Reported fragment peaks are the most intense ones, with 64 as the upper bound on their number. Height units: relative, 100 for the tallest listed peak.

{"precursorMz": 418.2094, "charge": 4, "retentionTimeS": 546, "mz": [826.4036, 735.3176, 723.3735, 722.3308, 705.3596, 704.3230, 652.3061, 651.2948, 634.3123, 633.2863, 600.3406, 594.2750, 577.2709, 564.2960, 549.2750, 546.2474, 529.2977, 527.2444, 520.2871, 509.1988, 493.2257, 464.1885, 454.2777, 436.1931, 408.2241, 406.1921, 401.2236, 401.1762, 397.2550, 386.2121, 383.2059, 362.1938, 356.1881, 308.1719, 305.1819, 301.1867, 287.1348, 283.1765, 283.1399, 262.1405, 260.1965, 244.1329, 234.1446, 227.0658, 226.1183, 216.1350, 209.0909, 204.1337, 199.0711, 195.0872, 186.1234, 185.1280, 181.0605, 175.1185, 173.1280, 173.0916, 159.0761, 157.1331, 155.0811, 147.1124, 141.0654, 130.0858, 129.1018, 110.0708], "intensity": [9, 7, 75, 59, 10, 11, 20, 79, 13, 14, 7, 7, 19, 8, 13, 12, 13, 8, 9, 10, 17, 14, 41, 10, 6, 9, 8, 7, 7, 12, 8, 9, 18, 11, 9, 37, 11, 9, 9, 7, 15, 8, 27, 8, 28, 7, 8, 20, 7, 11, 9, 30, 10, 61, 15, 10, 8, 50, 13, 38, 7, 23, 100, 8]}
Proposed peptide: EDGNKPGKEDGNKPGK [strong]
Modifications: none | Molecular formula: C68H112N22O27 | Error: +1.1 ppm | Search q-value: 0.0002 | From protein: Immunoglobulin G-binding protein A (spa, P38507)
Annotated peaks:
147.11 → y1
204.13 → y2
301.19 → y3
600.34 → y6
826.40 → b8
129.10 → y1-H2O
130.09 → y1-NH3
186.12 → y2-H2O
283.18 → y3-H2O
227.07 → b2-H2O

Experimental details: Sample source (organism): Homo sapiens. The protein sample was treated with trypsin for digestion. Which instrument and fragmentation? Orbitrap Fusion Lumos and HCD.